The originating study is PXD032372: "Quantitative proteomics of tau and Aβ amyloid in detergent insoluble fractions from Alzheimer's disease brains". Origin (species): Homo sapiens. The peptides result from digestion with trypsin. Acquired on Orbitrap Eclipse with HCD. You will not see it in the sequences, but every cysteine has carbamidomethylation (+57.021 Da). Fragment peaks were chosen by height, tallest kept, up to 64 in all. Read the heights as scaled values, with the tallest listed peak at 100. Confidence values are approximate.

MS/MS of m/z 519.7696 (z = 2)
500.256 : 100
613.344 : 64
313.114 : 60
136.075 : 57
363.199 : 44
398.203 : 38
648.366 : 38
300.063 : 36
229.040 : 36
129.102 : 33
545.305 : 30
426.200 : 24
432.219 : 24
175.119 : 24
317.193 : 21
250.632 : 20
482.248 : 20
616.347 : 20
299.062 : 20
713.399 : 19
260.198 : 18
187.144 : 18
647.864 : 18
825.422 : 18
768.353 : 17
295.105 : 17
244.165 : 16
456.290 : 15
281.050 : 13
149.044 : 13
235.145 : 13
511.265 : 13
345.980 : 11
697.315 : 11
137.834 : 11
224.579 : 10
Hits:
#1 [Gln->pyro-Glu]-QSNLLHTSR (99%)
Modifications: cyclisation to pyroglutamate on the N-terminus
Chemical formula: C43H71N15O15
Theoretical neutral mass: 1037.5254 Da
Error: -0.7 ppm
Intensity explained: 44%
Protein: Microtubule-associated serine/threonine-protein kinase 1 (MAST1, Q9Y2H9)
Protein's organism: Homo sapiens
Observed mass: 1037.525 Da
Marked peaks:
500.256,y4
613.344,y5
313.114,b3
363.199,y3
398.203,a4
426.200,b4
175.119,y1
250.632,y4^2+
482.248,y4-18
295.105,b3-18
511.265,precursor-17^2+